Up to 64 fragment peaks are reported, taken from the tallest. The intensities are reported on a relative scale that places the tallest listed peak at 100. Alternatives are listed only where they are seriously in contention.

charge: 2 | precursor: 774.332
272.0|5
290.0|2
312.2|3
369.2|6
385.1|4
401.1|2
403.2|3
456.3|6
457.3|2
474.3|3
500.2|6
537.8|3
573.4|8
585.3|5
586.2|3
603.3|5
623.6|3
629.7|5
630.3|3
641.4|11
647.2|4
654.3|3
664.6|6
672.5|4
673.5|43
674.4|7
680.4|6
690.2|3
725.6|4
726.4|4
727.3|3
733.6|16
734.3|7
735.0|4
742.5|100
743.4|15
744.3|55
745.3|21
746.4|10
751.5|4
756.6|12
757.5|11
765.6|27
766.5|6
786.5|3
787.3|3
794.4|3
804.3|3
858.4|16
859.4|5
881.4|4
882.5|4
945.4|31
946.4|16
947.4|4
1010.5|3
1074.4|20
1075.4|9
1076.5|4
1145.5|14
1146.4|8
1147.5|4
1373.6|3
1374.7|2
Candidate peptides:
- SDSLAESNPM[Oxidation]MGHR: 80%
- SDSLAESNPMM[Oxidation]GHR: 20%
Labelled peaks (top candidate): y2 at 312.2; y3 at 369.2; y4 at 500.2; y5 at 647.2; y6 at 744.3; y7 at 858.4; y8 at 945.4; y9 at 1074.4; y9++ at 537.8; y10 at 1145.5; y10++ at 573.4; y12++ at 673.5; b3 at 290.0; b4 at 403.2; b5 at 474.3; b6 at 603.3; b7 at 690.2; b8 at 804.3; b13 at 1373.6; b3-H2O at 272.0; b4-H2O at 385.1; b5-H2O at 456.3; b6-H2O at 585.3; b8-H2O at 786.5; b8-NH3 at 787.3; precursor-H2O++ at 765.6; b5-H2O 13C at 457.3; y6 13C at 745.3; y7 13C at 859.4; y8 13C at 946.4; y9 13C at 1075.4; y10 13C at 1146.4; b13 13C at 1374.7

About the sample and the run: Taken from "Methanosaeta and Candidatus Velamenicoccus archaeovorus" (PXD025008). Sample conditions: run type: fraction series; organism: Methanosaeta and Candidatus Velamenicoccus archaeovorus (enrichment culture); material: cells; medium: methanogenic medium with limonene as carbon source; extract: 10 000 S pellet (10kS cells); fraction: gel slice 02. Proteolysis was carried out with trypsin. The fragmentation method was CID, and the measurements were made on LTQ Orbitrap Velos. The fragment scans are low resolution (about ±0.5 m/z).